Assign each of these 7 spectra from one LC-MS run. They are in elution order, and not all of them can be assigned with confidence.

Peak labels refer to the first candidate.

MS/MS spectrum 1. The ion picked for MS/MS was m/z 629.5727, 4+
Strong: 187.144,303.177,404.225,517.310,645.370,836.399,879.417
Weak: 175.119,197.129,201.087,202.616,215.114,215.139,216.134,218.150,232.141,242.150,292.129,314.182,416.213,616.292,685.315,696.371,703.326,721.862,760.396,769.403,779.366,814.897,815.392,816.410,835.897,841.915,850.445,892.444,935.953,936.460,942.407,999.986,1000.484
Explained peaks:
- y1, 175.12
- IT-CO internal, 187.14
- IT-H2O internal, 197.13
- AE internal, 201.09
- y4++, 202.62
- y2-NH3, 215.11
- IT internal, 215.14
- b2, 216.13
- y2, 232.14
- LQ internal, 242.15
- YQ internal, 292.13
- y3, 303.18
- y6-H2O++, 314.18
- y4, 404.23
- b4, 416.21
- y5, 517.31
- b6, 616.29
- y6, 645.37
- b7-H2O, 685.32
- b7, 703.33
- y13-NH3++, 760.40
- b14++, 814.90
- b14++ iso1, 815.39
- b8, 816.41
- y14-NH3++, 841.92
- y14++, 850.45
- b15++, 879.42
- b16++, 935.95
- b16++ iso1, 936.46
- b17++, 999.99
- b17++ iso1, 1000.48
First choice: SKAEAESLYQSK[Methyl]YEELQITAGR (confidence 60%); alternatively SKAEAESLYQSKYE[Methyl]ELQITAGR (confidence 20%); alternatively none of these (confidence 20%)
The peaks do not settle the modification site.

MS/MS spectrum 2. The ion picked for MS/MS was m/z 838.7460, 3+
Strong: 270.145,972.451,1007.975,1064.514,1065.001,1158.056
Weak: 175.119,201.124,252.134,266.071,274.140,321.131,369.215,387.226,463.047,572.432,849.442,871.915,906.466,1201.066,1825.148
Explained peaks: no ion series assigned
First choice: no confident match

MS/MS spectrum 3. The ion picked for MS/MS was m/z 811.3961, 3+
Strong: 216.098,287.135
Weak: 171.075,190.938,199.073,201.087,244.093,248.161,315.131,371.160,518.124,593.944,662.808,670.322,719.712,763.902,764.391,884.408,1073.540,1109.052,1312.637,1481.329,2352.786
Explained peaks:
- b2-NH3, 199.07
- AE internal, 201.09
- b2, 216.10
- EN internal, 244.09
- y2, 248.16
- b3, 287.14
- NAE internal, 315.13
- y6, 670.32
- y13++, 764.39
- y8, 884.41
- y19++, 1109.05
First choice: TNAENEFVTIK[Carboxymethyl]KDVDGAYMTK (confidence 20%); alternatively TNAENEFVTIKK[Carboxymethyl]DVDGAYMTK (confidence 20%); alternatively none of these (confidence 60%)
The peaks do not settle the modification site.

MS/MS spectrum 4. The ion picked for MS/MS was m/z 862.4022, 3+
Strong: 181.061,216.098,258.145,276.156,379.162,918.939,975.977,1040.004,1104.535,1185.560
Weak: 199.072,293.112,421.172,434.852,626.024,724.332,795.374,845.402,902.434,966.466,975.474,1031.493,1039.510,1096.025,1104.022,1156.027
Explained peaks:
- b2-NH3, 199.07
- b2, 216.10
- y2-H2O, 258.15
- y2, 276.16
- YE internal, 293.11
- b3, 379.16
- QYE internal, 421.17
- y5, 724.33
- y6, 795.37
- y15++, 918.94
- y16-H2O++, 966.47
- y16++, 975.47
- y16++ iso1, 975.98
- y17++, 1039.51
- y18++, 1104.02
- y19++, 1185.56
First choice: SQYEQLAEQNRKDAEAWFN[Deamidated]EK (confidence 90%)

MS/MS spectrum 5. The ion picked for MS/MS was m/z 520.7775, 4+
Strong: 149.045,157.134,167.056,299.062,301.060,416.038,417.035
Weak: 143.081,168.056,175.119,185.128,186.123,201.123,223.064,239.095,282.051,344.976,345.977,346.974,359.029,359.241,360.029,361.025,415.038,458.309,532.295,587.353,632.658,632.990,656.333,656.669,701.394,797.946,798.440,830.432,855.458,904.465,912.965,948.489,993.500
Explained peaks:
- a2, 157.13
- y1, 175.12
- b2, 185.13
- y3, 359.24
- y4, 458.31
- y12+++, 532.30
- y5, 587.35
- y15+++, 632.66
- y15+++ iso1, 632.99
- y16+++, 656.33
- y16+++ iso1, 656.67
- y6, 701.39
- y12++, 797.95
- y7, 830.43
- y13++, 855.46
- y14++, 912.97
- y15++, 948.49
- y8, 993.50
First choice: LAADDFRLK[Carbamidomethyl]YENEVALR (confidence 70%); alternatively none of these (confidence 30%)

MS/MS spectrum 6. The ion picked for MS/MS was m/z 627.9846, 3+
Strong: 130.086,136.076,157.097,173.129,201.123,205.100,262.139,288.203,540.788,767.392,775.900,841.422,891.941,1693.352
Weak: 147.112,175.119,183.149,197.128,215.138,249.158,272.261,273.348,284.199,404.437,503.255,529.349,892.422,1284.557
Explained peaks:
- y1-NH3, 130.09
- immonium Y, 136.08
- y1, 147.11
- a2, 173.13
- b2, 201.12
- y2, 262.14
- y9++, 540.79
- y13-NH3++, 767.39
- y13++, 775.90
- y14++, 841.42
- y15++, 891.94
First choice: VTMQNLN[Deamidated]DRLASYLDK (confidence 70%); alternatively VTMQN[Deamidated]LNDRLASYLDK (confidence 10%); alternatively VTMQ[Deamidated]NLNDRLASYLDK (confidence 5%)
The peaks do not settle the modification site.

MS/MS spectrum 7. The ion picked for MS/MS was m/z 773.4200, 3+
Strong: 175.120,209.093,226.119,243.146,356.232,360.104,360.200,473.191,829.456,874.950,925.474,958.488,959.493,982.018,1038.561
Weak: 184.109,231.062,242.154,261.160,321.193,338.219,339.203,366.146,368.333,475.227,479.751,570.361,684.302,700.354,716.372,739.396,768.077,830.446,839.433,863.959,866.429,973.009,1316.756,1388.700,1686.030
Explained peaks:
- y1, 175.12
- b2-NH3, 226.12
- b2, 243.15
- b3-H2O, 338.22
- b3-NH3, 339.20
- b3, 356.23
- y3, 360.20
- y4, 475.23
- b5, 570.36
- y6, 716.37
- y7, 829.46
- y15++, 839.43
- y16-NH3++, 866.43
- y16++, 874.95
- y17++, 925.47
- y18-H2O++, 973.01
- y18++, 982.02
- y19++, 1038.56
First choice: NKILTATVDNANVLLQIDNAR with a sodium ion in place of a proton (+21.982 Da); the site is not settled (confidence 90%)

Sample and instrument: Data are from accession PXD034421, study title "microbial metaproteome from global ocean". This sample is of Escherichia coli origin. Seawater filtered to >0.8, 0.2-0.8 and <0.2 µm fractions; urea/thiourea lysis, bead-beating, FASP trypsin digestion, C18 desalting; 90 min nanoLC gradient, Q Exactive, DDA. Sample details: material: seawater plankton. Proteins were digested with trypsin. Recorded on Q Exactive.